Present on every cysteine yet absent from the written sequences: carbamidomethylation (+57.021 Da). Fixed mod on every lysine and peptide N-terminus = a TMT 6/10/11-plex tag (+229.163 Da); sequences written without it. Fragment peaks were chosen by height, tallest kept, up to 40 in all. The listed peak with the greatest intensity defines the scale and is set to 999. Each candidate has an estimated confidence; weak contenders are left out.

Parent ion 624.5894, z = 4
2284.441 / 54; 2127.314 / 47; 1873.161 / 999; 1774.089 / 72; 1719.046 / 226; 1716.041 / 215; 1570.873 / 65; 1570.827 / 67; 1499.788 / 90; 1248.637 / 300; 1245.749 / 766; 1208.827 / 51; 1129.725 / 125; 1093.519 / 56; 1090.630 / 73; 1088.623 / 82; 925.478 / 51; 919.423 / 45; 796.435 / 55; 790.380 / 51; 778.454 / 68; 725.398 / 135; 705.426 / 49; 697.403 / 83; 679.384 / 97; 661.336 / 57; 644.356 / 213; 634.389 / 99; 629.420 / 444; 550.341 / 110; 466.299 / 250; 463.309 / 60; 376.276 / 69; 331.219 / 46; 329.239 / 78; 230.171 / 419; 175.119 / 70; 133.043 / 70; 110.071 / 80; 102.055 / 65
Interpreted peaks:
376.276  y1 +K
463.309  y2 +S
550.341  y3 +S
679.384  y4 +E
778.454  y5 +V
1570.873  y10
329.239  b1 +V
466.299  b2 +H
725.398  b4 +VC
796.435  b5 +A
925.478  b6 +E
1499.788  b9 +CGK
1570.827  b10 +A
697.403  y9-17^2
102.055  Imm-E
110.071  Imm-H
133.043  Imm-C(cam)
230.171  whole tag
Peptide: VHVCAECGKAFVESSK (99%)
Modifications: only the fixed ones | Chemical formula: C100[13C]12H182N25[15N]3O31S2 | Error: +0.2 ppm | Bonds covered: 12 of 15 | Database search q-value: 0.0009 | Observed mass: 2494.328 Da | Order taken from the database: V3-C4, C7-K9

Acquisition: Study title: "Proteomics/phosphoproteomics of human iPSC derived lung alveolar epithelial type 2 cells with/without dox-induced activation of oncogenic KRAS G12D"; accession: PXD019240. The sample originates from Homo sapiens. Recorded for this sample: strain: iPSC line with NKX2-1 GFP and SFTPC tdTomato reporters; material: iPSC-derived alveolar epithelial type 2 cells; genotype: doxycycline-inducible KRAS G12D in AAVS1; extract: whole proteome; tmt mix: doxycycline vs vehicle. The protease here was trypsin. The instrument used was Q Exactive HF-X. Processing: isotope clusters collapsed and converted to charge 1; other peaks left as measured.